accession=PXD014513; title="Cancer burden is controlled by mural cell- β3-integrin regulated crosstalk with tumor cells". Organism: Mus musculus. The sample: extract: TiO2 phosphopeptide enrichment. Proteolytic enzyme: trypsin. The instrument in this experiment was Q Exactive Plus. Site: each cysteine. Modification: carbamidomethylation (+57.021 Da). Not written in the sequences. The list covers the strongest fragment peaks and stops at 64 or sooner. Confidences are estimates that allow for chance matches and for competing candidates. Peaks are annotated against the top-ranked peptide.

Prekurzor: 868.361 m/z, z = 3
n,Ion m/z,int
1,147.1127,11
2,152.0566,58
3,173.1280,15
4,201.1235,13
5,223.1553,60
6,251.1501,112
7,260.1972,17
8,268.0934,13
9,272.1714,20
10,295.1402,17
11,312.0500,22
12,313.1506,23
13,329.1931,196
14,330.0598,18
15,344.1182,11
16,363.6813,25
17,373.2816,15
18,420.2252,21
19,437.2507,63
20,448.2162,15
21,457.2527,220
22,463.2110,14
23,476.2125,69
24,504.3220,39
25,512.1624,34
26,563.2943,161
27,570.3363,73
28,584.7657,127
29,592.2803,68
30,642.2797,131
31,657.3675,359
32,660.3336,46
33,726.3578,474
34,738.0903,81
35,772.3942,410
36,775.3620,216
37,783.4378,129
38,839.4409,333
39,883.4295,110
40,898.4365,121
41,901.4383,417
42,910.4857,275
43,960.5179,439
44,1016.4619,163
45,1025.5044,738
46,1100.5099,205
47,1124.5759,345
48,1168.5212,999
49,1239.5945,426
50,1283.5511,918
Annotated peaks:
y(2) +PR	272.1714
y(3) +G	329.1931
y(4) +Q	457.2527
y(5) +I	570.3363
y(6) +S	657.3675
y(7) +D	772.3942
y(8) +E	901.4383
y(9) +D	1016.4619
b(2) +HL	251.1501
b(5) +PSQ	563.2943
b(6) +Y	726.3578
b(6)++	363.6813
b(7) +L	839.4409
b(7)++	420.2252
b(8) +A	910.4857
b(9) +D	1025.5044
b(10) +V	1124.5759
b(11) +D	1239.5945
y(8)-H2O	883.4295
a(2)	223.1553
SI-CO internal	173.1280
SI internal	201.1235
PSQ-H2O internal	295.1402
PSQ internal	313.1506
PSQY internal	476.2125
PSQYLA internal	660.3336
Assignment: HLPSQYLADVDT(+79.97)S(+79.97)DEDSIQGPR
P(correct): 99%
Cleavages seen: 16 of 21; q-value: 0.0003; Neutral mass: 2602.061 Da